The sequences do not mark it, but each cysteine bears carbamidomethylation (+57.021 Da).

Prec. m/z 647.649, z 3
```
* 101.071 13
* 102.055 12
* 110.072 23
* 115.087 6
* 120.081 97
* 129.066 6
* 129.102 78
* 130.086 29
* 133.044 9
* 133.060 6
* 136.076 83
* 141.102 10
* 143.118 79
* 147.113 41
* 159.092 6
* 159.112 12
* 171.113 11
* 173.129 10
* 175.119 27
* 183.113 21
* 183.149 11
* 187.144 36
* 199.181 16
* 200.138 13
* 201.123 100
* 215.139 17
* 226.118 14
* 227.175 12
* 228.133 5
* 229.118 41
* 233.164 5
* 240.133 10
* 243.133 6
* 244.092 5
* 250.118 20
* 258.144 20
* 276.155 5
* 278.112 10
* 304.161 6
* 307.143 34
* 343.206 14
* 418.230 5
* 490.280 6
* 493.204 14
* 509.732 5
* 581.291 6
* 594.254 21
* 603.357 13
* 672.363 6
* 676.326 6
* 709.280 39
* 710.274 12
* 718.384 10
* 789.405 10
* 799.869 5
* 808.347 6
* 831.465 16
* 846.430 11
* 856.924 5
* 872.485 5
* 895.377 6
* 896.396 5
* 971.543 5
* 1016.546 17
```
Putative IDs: {"GIFGDKLDLSSVDTGECK": "99%"}
Modified residues: only the fixed ones; Molecular formula: C82H133N21O31S; Explained intensity: 40%; Bond coverage: 9 of 17
Fragment ions:
147.113  y_1 +K
307.143  y_2 +C
493.204  y_4 +GE
594.254  y_5 +T
709.280  y_6 +D
808.347  y_7 +V
895.377  y_8 +S
171.113  b_2 +GI
846.430  b_8
129.102  y_1-H2O
130.086  y_1-NH3
143.118  a_2
102.055  E immonium
120.081  F immonium
133.044  C(cam) immonium

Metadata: Sample from Homo sapiens. Sample conditions: strain: ZR-75-1; material: cultured breast cancer cells; health: breast carcinoma cell line; method: label-free LC-MS/MS, Q Exactive. The peptides come from proteins digested with trypsin. The fragmentation method was HCD.